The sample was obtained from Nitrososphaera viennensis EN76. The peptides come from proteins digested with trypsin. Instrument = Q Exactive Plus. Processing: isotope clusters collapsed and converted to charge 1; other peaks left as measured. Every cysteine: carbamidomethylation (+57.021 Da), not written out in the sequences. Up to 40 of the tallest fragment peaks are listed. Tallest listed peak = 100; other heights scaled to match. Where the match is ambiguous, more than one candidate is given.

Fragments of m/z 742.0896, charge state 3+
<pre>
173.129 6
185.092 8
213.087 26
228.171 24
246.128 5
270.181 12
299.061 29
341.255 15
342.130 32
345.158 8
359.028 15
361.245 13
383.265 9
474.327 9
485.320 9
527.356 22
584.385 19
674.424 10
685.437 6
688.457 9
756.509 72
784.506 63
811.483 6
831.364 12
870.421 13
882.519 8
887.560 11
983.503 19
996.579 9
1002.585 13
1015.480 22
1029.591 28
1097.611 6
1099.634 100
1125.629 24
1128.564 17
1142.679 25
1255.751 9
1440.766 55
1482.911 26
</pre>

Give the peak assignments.
361.245 = y3 +TLK | 474.327 = y4 +L | 688.457 = y6 +TL | 887.560 = y8 +AQ | 1002.585 = y9 +D | 1099.634 = y10 +P | 1440.766 = y13 +PDE | 485.320 = b4 | 584.385 = b5 +V | 685.437 = b6 +T | 784.506 = b7 +V | 996.579 = b9 +PD | 1125.629 = b10 +E | 756.509 = a7 | 185.092 = internal-PD-28 | 213.087 = internal-PD | 228.171 = internal-KV | 341.255 = internal-IKV | 342.130 = internal-PDE

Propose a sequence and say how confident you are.
RSIKVTVPDEPDAQTLLTLK 0.99

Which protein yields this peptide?
Multifunctional fusion protein (rpoA, A0A060HJ87), residues 1127 to 1146.

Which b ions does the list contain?
b4, b5, b6, b7, b9 and b10.

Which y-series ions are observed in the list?
y3, y4, y6, y8, y9, y10 and y13.

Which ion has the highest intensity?
Peak at m/z 1099.634, assigned y10: the last 10 residues (PDAQTLLTLK), charge 1+.